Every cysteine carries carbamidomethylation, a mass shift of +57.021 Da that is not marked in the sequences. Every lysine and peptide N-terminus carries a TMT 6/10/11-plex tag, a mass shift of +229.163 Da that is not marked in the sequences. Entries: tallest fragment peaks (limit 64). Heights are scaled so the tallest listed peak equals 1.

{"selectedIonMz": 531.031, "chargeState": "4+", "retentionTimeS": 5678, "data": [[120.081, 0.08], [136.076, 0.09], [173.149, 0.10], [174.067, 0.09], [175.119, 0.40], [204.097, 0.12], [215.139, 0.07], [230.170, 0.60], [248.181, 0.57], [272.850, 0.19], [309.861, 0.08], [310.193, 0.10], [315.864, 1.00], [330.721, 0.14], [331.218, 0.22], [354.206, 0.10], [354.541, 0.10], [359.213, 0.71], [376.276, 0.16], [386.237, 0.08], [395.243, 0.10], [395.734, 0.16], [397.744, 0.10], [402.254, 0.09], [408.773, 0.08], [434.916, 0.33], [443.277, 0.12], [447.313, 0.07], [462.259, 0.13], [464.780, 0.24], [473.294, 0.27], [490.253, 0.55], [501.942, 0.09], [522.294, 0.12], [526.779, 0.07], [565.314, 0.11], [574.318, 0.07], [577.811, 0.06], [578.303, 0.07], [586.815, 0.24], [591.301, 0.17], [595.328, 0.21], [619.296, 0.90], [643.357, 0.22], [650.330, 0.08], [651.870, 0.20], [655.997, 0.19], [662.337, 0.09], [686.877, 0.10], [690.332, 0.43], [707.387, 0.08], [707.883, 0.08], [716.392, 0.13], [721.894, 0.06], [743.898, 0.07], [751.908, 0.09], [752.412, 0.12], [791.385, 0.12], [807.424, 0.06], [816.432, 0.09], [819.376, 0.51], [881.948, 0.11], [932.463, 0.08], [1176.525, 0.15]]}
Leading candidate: EMEAELEDERKQR (0.99)
PTMs: only the fixed ones
Calculated monoisotopic mass: 2120.0938 Da
Bonds covered: 11 of 12
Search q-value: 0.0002
Protein match: Myosin-9 (MYH9, P35579)
Protein's organism: Homo sapiens
Measured neutral mass: 2120.095 Da
Assignments:
y_1 175.119
y_3++ 330.721
y_4++ 408.773
y_4+++ 272.850
y_5++ 473.294
y_5+++ 315.864
y_6+++ 354.206
y_7++ 595.328
y_8++ 651.870
y_8+++ 434.916
y_9++ 716.392
y_10++ 751.908
y_11++ 816.432
y_12++ 881.948
b_1 359.213
b_2 490.253
b_3 619.296
b_4 690.332
b_5 819.376
b_6 932.463
b_8 1176.525
y_5-NH3++ 464.780
y_6-NH3++ 522.294
y_7-NH3++ 586.815
y_8-NH3++ 643.357
y_9-H2O++ 707.387
y_9-NH3++ 707.883
y_11-H2O++ 807.424
a_1 331.218
a_2 462.259
a_3 591.301
a_4 662.337
a_5 791.385
precursor-NH3++++ 526.779
whole tag 230.170
y_6+++ isotope 354.541
y_10++ isotope 752.412

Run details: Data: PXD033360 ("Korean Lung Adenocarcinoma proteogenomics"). Source organism: Homo sapiens. Experimental condition: material: lung tissue; clinical group: never-smoker lung adenocarcinoma without EGFR or ALK alteration; extract: tryptic peptides, high-pH reversed-phase fraction, global proteome; fraction: 4. Digestion: trypsin. Instrument: Q Exactive, HCD.